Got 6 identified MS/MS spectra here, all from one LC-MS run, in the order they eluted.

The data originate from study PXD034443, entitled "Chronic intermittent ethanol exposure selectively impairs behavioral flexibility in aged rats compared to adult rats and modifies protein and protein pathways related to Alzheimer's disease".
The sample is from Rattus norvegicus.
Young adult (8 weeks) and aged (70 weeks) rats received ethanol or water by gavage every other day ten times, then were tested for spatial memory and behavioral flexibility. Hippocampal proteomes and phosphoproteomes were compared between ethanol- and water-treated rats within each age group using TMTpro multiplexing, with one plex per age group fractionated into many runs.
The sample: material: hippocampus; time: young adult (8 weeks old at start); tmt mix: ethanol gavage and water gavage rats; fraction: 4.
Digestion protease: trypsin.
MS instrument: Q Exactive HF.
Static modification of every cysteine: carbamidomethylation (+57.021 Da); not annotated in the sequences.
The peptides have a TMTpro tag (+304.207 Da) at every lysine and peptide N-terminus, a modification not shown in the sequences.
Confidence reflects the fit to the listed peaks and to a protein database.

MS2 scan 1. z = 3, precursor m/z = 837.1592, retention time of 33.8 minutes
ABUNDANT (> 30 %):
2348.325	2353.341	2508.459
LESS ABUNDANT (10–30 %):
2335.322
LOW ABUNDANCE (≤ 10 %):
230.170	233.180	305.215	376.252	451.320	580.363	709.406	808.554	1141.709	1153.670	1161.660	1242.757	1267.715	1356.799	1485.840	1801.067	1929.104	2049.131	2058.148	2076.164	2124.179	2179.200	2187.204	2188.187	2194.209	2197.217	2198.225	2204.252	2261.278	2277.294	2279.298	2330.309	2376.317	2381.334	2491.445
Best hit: AKSEENTKEEK
Match probability: 0.90
Fragment annotation: 451.32 [y1+], 709.41 [y3+], 305.22 [tag ion], 1153.67 [b5+], 1801.07 [b8+], 1356.80 [y6+], 580.36 [y2+], 1485.84 [y7+], 808.55 [b2+], 1242.76 [y5+], 376.25 [b1+], 1267.72 [b6+], 1141.71 [y4+]

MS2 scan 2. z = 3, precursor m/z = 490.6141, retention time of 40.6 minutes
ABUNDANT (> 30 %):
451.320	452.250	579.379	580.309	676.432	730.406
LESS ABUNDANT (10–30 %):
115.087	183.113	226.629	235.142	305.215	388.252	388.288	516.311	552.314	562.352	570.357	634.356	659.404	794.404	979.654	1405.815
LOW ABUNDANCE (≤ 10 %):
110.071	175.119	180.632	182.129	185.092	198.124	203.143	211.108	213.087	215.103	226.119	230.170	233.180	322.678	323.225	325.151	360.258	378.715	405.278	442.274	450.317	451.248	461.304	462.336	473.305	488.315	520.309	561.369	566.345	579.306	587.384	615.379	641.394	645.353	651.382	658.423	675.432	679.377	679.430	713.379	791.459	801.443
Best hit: M(ox)QVDPQK
Match probability: 0.99
Fragment annotation: 676.43 [y3+], 451.32 [y1+], 452.25 [b1+], 580.31 [b2+], 730.41 [b4-CH4SO+], 579.38 [y2+], 562.35 [y2-NH3+], 305.22 [tag ion], 516.31 [b2-CH4SO+], 794.40 [b4+], 659.40 [y3-NH3+], 552.31 [a2+], 226.12 [internal-PQ], 561.37 [y2-H2O+], 791.46 [y4+], 651.38 [a3+], 679.38 [b3+], 615.38 [b3-CH4SO+], 198.12 [internal-PQ-CO], 185.09 [internal-DP-CO], 215.10 [internal-VD], 213.09 [internal-DP], 658.42 [y3-H2O+]

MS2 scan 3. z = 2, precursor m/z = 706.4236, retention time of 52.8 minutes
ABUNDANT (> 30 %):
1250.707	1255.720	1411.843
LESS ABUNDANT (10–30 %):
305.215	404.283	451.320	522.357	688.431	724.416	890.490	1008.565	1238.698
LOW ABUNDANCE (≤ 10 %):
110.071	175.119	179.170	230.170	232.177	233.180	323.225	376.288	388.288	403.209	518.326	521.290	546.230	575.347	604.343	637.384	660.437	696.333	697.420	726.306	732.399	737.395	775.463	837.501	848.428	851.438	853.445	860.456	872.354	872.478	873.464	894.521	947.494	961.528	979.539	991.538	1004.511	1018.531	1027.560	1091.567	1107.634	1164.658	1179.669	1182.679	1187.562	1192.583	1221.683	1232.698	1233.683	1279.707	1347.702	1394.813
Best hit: VNGISDAK
Match probability: 0.99
Fragment annotation: 1411.84 [precursor+], 890.49 [b6+], 522.36 [y2+], 1008.57 [y7+], 724.42 [y4+], 404.28 [b1+], 688.43 [b4+], 451.32 [y1+], 305.22 [tag ion], 894.52 [y6+], 575.35 [b3+], 376.29 [a1+], 961.53 [b7+], 660.44 [a4+], 518.33 [b2+], 637.38 [y3+], 775.46 [b5+], 837.50 [y5+], 697.42 [precursor-H2O++], 991.54 [y7-NH3+], 873.46 [b6-NH3+], 872.48 [b6-H2O+]

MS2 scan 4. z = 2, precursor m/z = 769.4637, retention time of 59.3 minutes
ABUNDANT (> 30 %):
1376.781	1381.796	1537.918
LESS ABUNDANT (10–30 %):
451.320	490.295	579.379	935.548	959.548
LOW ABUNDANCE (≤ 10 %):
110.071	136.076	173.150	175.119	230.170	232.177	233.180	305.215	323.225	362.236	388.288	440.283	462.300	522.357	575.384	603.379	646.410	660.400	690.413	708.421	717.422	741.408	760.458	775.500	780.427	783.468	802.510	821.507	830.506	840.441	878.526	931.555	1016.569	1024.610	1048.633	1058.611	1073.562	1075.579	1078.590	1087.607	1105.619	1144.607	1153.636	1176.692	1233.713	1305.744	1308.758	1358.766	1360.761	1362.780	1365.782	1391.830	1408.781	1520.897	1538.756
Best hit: GQLGGIEGAK
Match probability: 0.99
Fragment annotation: 1537.92 [precursor+], 935.55 [y7+], 959.55 [b7+], 451.32 [y1+], 579.38 [y3+], 490.30 [b2+], 708.42 [y4+], 830.51 [b6+], 603.38 [b3+], 1087.61 [b9+], 717.42 [b5+], 1048.63 [y8+], 305.22 [tag ion], 878.53 [y6+], 1016.57 [b8+], 362.24 [b1+], 660.40 [b4+], 802.51 [a6+], 575.38 [a3+], 821.51 [y5+], 522.36 [y2+], 760.46 [precursor-H2O++], 462.30 [a2+], 1176.69 [y9+], 690.41 [y4-H2O+], 931.56 [a7+]

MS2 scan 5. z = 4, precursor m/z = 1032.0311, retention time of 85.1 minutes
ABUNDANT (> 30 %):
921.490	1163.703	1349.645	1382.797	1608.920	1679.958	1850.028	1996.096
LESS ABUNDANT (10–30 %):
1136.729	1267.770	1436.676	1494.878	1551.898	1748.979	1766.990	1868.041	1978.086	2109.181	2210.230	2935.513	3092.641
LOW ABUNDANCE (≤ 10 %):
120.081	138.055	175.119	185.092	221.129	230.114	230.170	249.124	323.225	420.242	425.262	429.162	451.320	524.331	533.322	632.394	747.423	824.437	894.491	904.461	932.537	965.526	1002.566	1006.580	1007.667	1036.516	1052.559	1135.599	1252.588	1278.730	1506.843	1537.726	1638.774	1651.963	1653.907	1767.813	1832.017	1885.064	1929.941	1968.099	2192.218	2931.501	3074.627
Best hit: KGTLGAMDLGGASTQITFETTSPSEDPGNEVHLR
Match probability: 0.90
Fragment annotation: 921.49 [y8+], 1382.80 [b8+], 1349.65 [y12+], 1436.68 [y13+], 1136.73 [b6+], 1267.77 [b7+], 1537.73 [y14+], 120.08 [Imm-F], 1638.77 [y15+], 429.16 [internal-PSED], 1036.52 [y9+], 524.33 [y4+], 824.44 [y7+], 425.26 [y3+], 904.46 [y8-NH3+], 1252.59 [y11+], 175.12 [y1+], 1767.81 [y16+]

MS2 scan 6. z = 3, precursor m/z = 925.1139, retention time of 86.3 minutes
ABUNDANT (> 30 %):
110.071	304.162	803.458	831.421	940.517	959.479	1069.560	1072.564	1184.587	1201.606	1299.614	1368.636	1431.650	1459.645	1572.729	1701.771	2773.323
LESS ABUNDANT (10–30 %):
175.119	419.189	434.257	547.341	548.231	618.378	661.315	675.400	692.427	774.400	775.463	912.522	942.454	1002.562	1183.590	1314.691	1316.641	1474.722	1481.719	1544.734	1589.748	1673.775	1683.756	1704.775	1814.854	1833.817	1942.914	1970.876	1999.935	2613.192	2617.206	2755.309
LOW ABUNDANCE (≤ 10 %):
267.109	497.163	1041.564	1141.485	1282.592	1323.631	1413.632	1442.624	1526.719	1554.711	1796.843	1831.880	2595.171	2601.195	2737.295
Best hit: ELAGQHEDDCLELQGLLEDER
Match probability: 0.99
Fragment annotation: 1701.77 [b12+], 803.46 [b5+], 1299.61 [b9+], 110.07 [Imm-H], 304.16 [y2+], 1459.65 [b10+], 831.42 [y7+], 1072.56 [y9+], 1201.61 [y10+], 1431.65 [a10+], 959.48 [y8+], 2773.32 [precursor+], 1069.56 [b7+], 940.52 [b6+], 1572.73 [b11+], 1184.59 [b8+], 1474.72 [y12+], 618.38 [b3+], 1704.78 [y14+], 1314.69 [y11+], 1814.85 [b13+], 675.40 [b4+], 175.12 [y1+], 942.45 [y8-NH3+], 1544.73 [a11+], 1683.76 [b12-H2O+], 1589.75 [y13+], 775.46 [a5+], 1970.88 [y16+], 547.34 [b2+], 661.32 [y5+], 912.52 [a6+], 434.26 [b1+], 1999.94 [b15+], 1833.82 [y15+], 1183.59 [y10-H2O+], 1673.78 [a12+], 1942.91 [b14+], 419.19 [y3+], 548.23 [y4+], 774.40 [y6+], 1041.56 [a7+], 1282.59 [b9-NH3+], 1442.62 [b10-NH3+], 1554.71 [b11-H2O+], 497.16 [internal-HEDD], 1796.84 [b13-H2O+], 267.11 [internal-HE]